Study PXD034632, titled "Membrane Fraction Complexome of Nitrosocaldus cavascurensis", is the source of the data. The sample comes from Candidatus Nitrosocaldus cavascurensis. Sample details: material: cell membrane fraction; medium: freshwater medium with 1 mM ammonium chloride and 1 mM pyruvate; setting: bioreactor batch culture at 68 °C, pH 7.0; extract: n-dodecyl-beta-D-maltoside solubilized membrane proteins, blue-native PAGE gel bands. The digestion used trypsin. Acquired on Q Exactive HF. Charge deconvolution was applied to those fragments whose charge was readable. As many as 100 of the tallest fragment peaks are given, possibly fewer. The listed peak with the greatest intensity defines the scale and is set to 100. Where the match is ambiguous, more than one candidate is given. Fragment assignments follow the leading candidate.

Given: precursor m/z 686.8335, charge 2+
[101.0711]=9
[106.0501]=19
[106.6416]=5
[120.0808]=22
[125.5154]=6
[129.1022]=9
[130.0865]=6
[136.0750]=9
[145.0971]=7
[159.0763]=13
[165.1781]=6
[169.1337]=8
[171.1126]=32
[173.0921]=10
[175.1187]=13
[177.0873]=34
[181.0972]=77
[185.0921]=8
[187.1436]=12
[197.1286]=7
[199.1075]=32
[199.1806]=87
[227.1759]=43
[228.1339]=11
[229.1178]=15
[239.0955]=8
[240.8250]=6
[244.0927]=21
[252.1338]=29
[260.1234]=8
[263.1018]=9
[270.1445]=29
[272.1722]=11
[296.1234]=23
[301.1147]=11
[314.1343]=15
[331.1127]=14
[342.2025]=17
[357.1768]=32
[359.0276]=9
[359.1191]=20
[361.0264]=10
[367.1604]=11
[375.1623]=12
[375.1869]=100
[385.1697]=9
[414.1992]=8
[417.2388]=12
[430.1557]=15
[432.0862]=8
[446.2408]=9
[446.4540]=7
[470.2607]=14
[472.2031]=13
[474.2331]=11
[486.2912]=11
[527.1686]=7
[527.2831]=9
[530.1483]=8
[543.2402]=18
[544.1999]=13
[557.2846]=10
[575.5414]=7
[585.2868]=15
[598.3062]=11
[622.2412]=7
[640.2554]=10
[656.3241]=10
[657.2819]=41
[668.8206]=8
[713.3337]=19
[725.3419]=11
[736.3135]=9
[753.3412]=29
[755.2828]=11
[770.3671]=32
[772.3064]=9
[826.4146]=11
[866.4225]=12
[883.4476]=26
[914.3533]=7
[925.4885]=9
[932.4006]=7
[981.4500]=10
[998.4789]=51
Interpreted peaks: y4 375.1869, a2 199.1806, b9 998.4789, b2 227.1759, y2 177.0873, b7 770.3671, y4-H2O 357.1768, b7-NH3 753.3412, internal PTA 270.1445, internal PTA-H2O 252.1338, b8 883.4476, internal DPT-H2O 296.1234, internal DQD 359.1191, y1 106.0501, b3 342.2025, internal DQDA 430.1557, b5 585.2868, internal DPT 314.1343, b4 470.2607, y2-H2O 159.0763, y5-H2O 472.2031, b8-NH3 866.4225, internal DAN 301.1147, b6 656.3241, b9-NH3 981.4500, imm(Q) 101.0711, internal DPTA 385.1697, internal DANL 414.1992, y3-H2O 260.1234
Suggested sequence: IIDQDANLDPTAS (prob. 99%)
Modified residues: none; Calculated mass: 1371.6518 Da; Precursor mass error: +0.5 ppm; Backbone bonds with an ion: 10 of 12; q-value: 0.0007; From protein: Putative Surface associated S-layer protein (NCAV_0187, A0A2K5AP30); Protein's organism: Candidatus Nitrosocaldus; Measured neutral mass: 1371.652 Da